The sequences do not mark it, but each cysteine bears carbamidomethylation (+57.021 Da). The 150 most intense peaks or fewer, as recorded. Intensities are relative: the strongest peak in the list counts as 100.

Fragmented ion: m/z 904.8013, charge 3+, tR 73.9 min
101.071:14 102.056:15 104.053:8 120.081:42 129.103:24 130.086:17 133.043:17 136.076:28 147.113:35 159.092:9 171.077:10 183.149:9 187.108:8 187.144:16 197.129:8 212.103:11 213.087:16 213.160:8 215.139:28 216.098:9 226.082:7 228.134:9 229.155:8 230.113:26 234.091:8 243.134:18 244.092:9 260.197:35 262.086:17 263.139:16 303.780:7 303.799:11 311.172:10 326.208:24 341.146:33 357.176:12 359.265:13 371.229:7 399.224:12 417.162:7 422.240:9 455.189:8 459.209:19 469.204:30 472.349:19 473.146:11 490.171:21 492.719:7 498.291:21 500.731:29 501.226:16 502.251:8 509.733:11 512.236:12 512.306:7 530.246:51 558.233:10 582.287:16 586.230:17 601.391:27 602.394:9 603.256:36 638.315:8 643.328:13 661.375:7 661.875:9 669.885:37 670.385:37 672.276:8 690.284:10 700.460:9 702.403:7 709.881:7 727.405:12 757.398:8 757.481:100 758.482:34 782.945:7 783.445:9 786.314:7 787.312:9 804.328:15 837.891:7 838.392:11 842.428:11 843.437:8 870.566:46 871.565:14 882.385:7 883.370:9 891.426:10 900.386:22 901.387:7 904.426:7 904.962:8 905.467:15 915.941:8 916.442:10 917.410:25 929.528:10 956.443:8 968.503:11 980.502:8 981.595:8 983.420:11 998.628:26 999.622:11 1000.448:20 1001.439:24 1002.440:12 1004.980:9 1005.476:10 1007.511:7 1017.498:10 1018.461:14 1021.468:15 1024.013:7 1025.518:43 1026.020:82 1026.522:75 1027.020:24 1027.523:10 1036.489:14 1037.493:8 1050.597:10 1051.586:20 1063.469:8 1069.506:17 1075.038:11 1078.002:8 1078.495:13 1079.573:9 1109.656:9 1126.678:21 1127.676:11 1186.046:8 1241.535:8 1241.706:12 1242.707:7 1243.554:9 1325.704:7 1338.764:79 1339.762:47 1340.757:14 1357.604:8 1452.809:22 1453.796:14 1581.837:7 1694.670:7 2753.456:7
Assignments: y1 +K = 147.11 | y2 +I = 260.20 | y3 +V = 359.27 | y4 +L = 472.35 | y5 +E = 601.39 | y6 +V = 700.46 | y7 +G = 757.48 | y8 +I = 870.57 | y9 +Q = 998.63 | y10 +Q = 1126.68 | y11 +D = 1241.71 | y12 +P = 1338.76 | y12++ = 669.89 | y13 +N = 1452.81 | b2 +CT = 262.09 | b4 +NN = 490.17 | b5 +L = 603.26 | y1-H2O = 129.10 | y1-NH3 = 130.09 | y9-NH3 = 981.60 | y10-NH3 = 1109.66 | y12-NH3++ = 661.38 | b4-NH3 = 473.15 | b5-NH3 = 586.23 | b11-NH3 = 1243.55 | b12-NH3 = 1357.60 | a1 = 133.04 | a2 = 234.09 | PDQ internal = 341.15 | IGVE internal = 399.22 | NPDQ internal = 455.19 | PDQQ internal = 469.20 | PDQQI internal = 582.29 | imm Q = 101.07 | imm E = 102.06 | y5 13C = 602.39 | y12-NH3++ 13C = 661.88 | y12++ 13C = 670.39 | y7 13C = 758.48 | y8 13C = 871.57 | y10 13C = 1127.68 | y11 13C = 1242.71 | y12 13C = 1339.76 | y12 13C2 = 1340.76
Ranking:
#1 CTNNLTNLTLDNPDQQIGVELVIK [0.99]
PTMs: only the fixed ones | Molecular formula: C115H194N32O41S | Monoisotopic mass: 2711.3800 Da | Intensity explained: 40% | Bond coverage: 16 of 23 | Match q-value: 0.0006 | Measured neutral mass: 2711.382 Da | Order not fixed by the main ion series: C1-T2, T6-D11

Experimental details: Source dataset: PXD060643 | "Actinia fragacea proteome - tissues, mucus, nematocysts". The sample analysed here came from Actinia fragacea. Sample details: extract: SDT buffer protein extract, trypsin digest. Proteolytic enzyme: trypsin. Fragmentation: HCD; instrument: Q Exactive HF.